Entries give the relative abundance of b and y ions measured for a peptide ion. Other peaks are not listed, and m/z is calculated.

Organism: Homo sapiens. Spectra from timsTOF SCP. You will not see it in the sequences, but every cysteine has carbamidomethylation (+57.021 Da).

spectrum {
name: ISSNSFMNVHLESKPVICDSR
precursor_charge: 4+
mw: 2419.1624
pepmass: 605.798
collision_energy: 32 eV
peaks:
262.151[1000] (y2)
325.650[496] (y5^2)
375.184[599] (y6^2)
377.178[445] (y3)
423.711[562] (y7^2)
531.274[328] (y9^2)
537.209[401] (y4)
636.299[453] (b6)
650.293[277] (y5)
652.337[358] (y11^2)
720.867[321] (y12^2)
749.361[599] (y6)
770.401[219] (y13^2)
846.414[489] (y7)
892.943[270] (y15^2)
980.451[292] (b9)
1009.993[350] (y17^2)
1061.541[314] (y9)
}

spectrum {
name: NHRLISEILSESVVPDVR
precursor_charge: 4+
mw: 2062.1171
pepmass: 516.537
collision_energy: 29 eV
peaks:
243.637[468] (y4^2)
274.187[568] (y2)
361.209[518] (b6^2)
389.214[719] (y3)
425.730[518] (b7^2)
482.272[885] (b8^2)
486.267[1000] (y4)
521.294[360] (b4)
538.814[647] (b9^2)
582.330[518] (b10^2)
585.336[309] (y5)
634.378[353] (b5)
684.404[338] (y6)
690.367[331] (b12^2)
721.410[158] (b6)
771.436[180] (y7)
789.436[223] (b14^2)
850.453[381] (b7)
963.537[345] (b8)
1076.621[360] (b9)
1163.653[331] (b10)
}

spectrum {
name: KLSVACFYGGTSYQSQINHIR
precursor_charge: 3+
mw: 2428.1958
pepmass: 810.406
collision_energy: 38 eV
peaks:
242.186[851] (b2)
326.698[816] (y5^2)
329.218[793] (b3)
425.262[793] (y3)
428.287[471] (b4)
498.273[954] (y8^2)
499.324[770] (b5)
539.305[805] (y4)
623.320[368] (y10^2)
636.308[770] (b12^2)
652.389[448] (y5)
659.354[471] (b6)
673.844[609] (y11^2)
730.866[1000] (y13^2)
780.448[103] (y6)
806.423[678] (b7)
812.397[276] (y14^2)
867.480[494] (y7)
969.486[115] (b8)
995.538[368] (y8)
1026.508[103] (b9)
1083.529[115] (b10)
1094.516[483] (y19^2)
1158.601[103] (y9)
1403.703[425] (y12)
}

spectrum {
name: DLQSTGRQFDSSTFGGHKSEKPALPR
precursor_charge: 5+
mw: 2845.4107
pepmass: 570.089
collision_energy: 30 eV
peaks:
229.118[371] (b2)
272.172[270] (y2)
277.176[749] (y5^2)
341.224[371] (y6^2)
357.177[353] (b3)
385.256[485] (y3)
449.261[341] (y8^2)
456.293[749] (y4)
513.309[449] (y9^2)
553.346[1000] (y5)
581.838[425] (y10^2)
610.349[192] (y11^2)
618.286[263] (b11^2)
638.860[204] (y12^2)
661.802[275] (b12^2)
681.441[216] (y6)
712.394[749] (y13^2)
758.379[270] (b7)
762.918[341] (y14^2)
806.434[305] (y15^2)
810.483[240] (y7)
814.371[299] (b15^2)
897.515[563] (y8)
907.463[305] (y17^2)
1025.610[126] (y9)
}

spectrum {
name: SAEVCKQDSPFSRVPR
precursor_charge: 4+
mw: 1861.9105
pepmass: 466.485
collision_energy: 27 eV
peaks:
371.240[350] (y3)
387.187[171] (b4)
402.189[571] (b7^2)
429.751[414] (y7^2)
473.267[1000] (y8^2)
527.341[600] (y4)
530.780[571] (y9^2)
594.810[514] (y10^2)
658.857[614] (y11^2)
738.872[207] (y12^2)
796.380[322] (b14^2)
803.372[457] (b7)
945.526[79] (y8)
}

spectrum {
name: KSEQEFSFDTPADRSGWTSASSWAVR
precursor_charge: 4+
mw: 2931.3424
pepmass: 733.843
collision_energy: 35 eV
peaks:
266.156[476] (y4^2)
274.187[433] (y2)
345.177[274] (b3)
345.224[1000] (y3)
375.177[293] (b6^2)
418.693[451] (b7^2)
473.235[366] (b4)
531.304[628] (y4)
549.741[427] (b9^2)
600.264[384] (b10^2)
602.278[463] (b5)
618.336[628] (y5)
684.309[67] (b12^2)
705.368[591] (y6)
725.863[329] (y13^2)
749.346[61] (b6)
776.405[329] (y7)
818.895[287] (y15^2)
819.873[354] (b14^2)
836.378[463] (b7)
863.389[482] (b15^2)
863.437[238] (y8)
867.421[683] (y16^2)
917.945[219] (y17^2)
964.485[299] (y9)
975.459[366] (y18^2)
983.447[55] (b8)
1035.464[476] (b18^2)
1048.993[457] (y19^2)
1098.474[61] (b9)
1158.014[238] (b21^2)
1199.521[250] (b10)
1201.530[219] (b22^2)
1207.585[396] (y11)
1294.617[207] (y12)
}

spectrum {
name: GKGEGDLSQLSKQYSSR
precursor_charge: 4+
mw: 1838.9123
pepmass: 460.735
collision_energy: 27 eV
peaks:
349.183[232] (y3)
372.188[423] (b4)
384.704[411] (y6^2)
428.220[315] (y7^2)
512.246[1000] (y4)
544.236[417] (b6)
592.307[327] (y10^2)
640.305[512] (y5)
657.320[303] (b7)
744.352[423] (b8)
746.376[280] (b14^2)
768.400[238] (y6)
855.432[399] (y7)
968.516[143] (y8)
}

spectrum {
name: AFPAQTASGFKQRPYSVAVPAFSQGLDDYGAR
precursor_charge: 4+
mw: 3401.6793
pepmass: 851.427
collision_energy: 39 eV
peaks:
303.178[580] (y3)
316.166[1000] (b3)
387.203[71] (b4)
466.241[468] (y4)
497.733[381] (y9^2)
515.261[444] (b5)
541.249[381] (y10^2)
553.785[540] (b11^2)
581.268[619] (y5)
687.346[198] (b7)
696.295[690] (y6)
698.828[532] (y13^2)
748.362[405] (y14^2)
774.378[532] (b8)
809.379[206] (y7)
866.400[595] (y8)
918.973[357] (b17^2)
954.492[381] (b18^2)
994.459[389] (y9)
1004.026[452] (b19^2)
1006.989[611] (y19^2)
1081.491[516] (y10)
1088.071[619] (b21^2)
1205.121[270] (b23^2)
}

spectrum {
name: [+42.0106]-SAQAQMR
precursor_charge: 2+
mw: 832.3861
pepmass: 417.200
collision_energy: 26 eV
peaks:
306.159[443] (y2)
329.146[175] (b3)
400.183[171] (b4)
434.218[354] (y3)
505.255[1000] (y4)
633.314[768] (y5)
704.351[203] (y6)
}